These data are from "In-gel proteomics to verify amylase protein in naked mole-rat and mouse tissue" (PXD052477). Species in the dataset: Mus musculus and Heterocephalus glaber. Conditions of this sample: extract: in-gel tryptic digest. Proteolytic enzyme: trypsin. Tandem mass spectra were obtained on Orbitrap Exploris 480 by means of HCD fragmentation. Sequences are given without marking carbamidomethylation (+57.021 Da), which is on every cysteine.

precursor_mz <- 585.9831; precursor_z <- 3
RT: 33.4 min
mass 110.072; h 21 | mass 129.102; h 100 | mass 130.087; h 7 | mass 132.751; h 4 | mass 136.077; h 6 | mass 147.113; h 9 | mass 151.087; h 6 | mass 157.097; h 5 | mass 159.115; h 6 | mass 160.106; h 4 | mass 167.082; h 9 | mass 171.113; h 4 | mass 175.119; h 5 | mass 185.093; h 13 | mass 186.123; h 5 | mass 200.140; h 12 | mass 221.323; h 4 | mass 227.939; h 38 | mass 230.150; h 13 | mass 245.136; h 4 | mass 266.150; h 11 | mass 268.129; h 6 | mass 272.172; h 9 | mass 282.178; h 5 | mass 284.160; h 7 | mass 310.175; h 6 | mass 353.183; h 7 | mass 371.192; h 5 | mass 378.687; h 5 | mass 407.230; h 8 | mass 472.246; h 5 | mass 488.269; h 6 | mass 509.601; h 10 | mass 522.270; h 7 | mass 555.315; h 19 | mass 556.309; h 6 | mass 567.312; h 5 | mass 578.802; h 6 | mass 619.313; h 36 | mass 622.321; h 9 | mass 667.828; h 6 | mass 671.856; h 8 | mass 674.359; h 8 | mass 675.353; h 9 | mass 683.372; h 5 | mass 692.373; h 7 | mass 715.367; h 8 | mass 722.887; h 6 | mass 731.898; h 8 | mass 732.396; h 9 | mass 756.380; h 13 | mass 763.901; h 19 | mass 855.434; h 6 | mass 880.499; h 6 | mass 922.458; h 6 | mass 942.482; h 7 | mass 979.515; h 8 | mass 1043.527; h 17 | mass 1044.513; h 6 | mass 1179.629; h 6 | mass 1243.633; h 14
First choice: KTPSVSLTSVHPDLM(ox)K
Confidence: 99%
Mods: oxidation on M15; Theoretical neutral mass: 1754.9237 Da; Explained intensity: 68%; Backbone bonds with an ion: 13 of 15; Residues the ladder does not order: K1-T2, P12-D13
Peaks accounted for:
| m/z | ion |
|---|---|
| 110.072 | Imm-H |
| 129.102 | y1-H2O |
| 130.087 | y1-NH3 |
| 147.113 | y1 |
| 230.150 | b2 |
| 266.150 | int. PSV-H2O |
| 284.160 | int. PSV |
| 310.175 | b3-NH3 |
| 371.192 | int. PSVS |
| 378.687 | y6++ |
| 407.230 | y3 |
| 509.601 | y14+++ |
| 522.270 | y9++ |
| 555.315 | y5-CH4SO |
| 578.802 | y10++ |
| 619.313 | y5 |
| 622.321 | y11++ |
| 671.856 | y12++ |
| 675.353 | b13++ |
| 683.372 | y13-CH4SO++ |
| 692.373 | y6-CH4SO |
| 715.367 | y13++ |
| 722.887 | b14-H2O++ |
| 731.898 | b14++ |
| 732.396 | b14++ 13C |
| 756.380 | y6 |
| 763.901 | y14++ |
| 855.434 | y7 |
| 942.482 | y8 |
| 979.515 | y9-CH4SO |
| 1043.527 | y9 |
| 1179.629 | y11-CH4SO |
| 1243.633 | y11 |